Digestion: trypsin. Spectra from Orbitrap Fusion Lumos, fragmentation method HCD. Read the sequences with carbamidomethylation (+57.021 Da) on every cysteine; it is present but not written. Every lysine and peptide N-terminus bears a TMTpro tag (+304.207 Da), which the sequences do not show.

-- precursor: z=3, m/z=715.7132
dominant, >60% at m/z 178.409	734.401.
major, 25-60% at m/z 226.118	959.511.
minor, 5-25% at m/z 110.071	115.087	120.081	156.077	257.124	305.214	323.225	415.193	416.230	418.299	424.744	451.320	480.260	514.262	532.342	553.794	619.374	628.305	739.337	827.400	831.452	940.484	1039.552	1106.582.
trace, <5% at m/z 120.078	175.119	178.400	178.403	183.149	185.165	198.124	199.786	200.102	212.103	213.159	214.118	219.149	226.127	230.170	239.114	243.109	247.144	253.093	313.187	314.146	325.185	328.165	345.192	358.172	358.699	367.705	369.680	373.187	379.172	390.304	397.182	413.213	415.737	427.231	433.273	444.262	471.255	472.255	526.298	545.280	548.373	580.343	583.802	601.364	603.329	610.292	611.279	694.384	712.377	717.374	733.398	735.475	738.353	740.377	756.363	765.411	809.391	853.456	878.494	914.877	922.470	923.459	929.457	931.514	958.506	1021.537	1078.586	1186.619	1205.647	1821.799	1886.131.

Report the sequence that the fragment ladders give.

Since the precursor at m/z 715.7132 has charge 3+, its neutral mass is 2144.118 Da.

Stepping through the y ions from the C-terminus, beginning from water plus a proton (19.018):
y1 156.077: +137.059 = H
y2 257.124: +101.047 = T
y3 358.172: +101.048 = T
y4 415.193: +57.021 = G
y5 514.262: +99.069 = V
y6 628.305: +114.043 = N
y7 756.363: +128.058 = Q
y8 827.400: +71.037 = A
y9 940.484: +113.084 = L/I
y10 1039.552: +99.068 = V
y11 1186.619: +147.067 = F
From the final y ion to the whole peptide (MH+): 958.51 = a gap that this step does not resolve

Stepping through the b ions from the N-terminus, beginning from a proton (1.007):
b1 418.299: +417.292 = L/I with the terminal +304.21
b2 532.342: +114.043 = N
b3 619.374: +87.032 = S
b4 734.401: +115.027 = D
b5 831.452: +97.051 = P
b6 959.511: +128.059 = Q
b7 1106.582: +147.071 = F
b8 1205.647: +99.065 = V

matched_peptide = LNSDPQFVLAQNVGTTH; calculated_mass = 2144.119 Da. The steps do not tell L from I, so the letters chosen there are not shown by the ladders.

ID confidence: 0.99
Fragment assignments:
156.077,y(1)
257.124,y(2)
358.172,y(3)
415.193,y(4)
514.262,y(5)
628.305,y(6)
756.363,y(7)
827.400,y(8)
940.484,y(9)
1039.552,y(10)
1186.619,y(11)
418.299,b(1)
532.342,b(2)
619.374,b(3)
734.401,b(4)
831.452,b(5)
959.511,b(6)
1106.582,b(7)
1205.647,b(8)
239.114,y(2)-18
397.182,y(4)-18
610.292,y(6)-18
611.279,y(6)-17
738.353,y(7)-18
739.337,y(7)-17
369.680,y(7)-18(2+)
809.391,y(8)-18
922.470,y(9)-18
923.459,y(9)-17
1021.537,y(10)-18
601.364,b(3)-18
717.374,b(4)-17
390.304,a(1)
931.514,a(6)
1078.586,a(7)
185.165,int. VL-28
198.124,int. PQ-28
200.102,int. AQ
213.159,int. VL
214.118,int. NV
219.149,int. FV-28
226.118,int. PQ
243.109,int. QN
247.144,int. FV
313.187,int. LAQ
314.146,int. AQN
373.187,int. PQF
413.213,int. AQNV
427.231,int. LAQN
472.255,int. PQFV
110.071,imm H
120.081,imm F
305.214,whole tag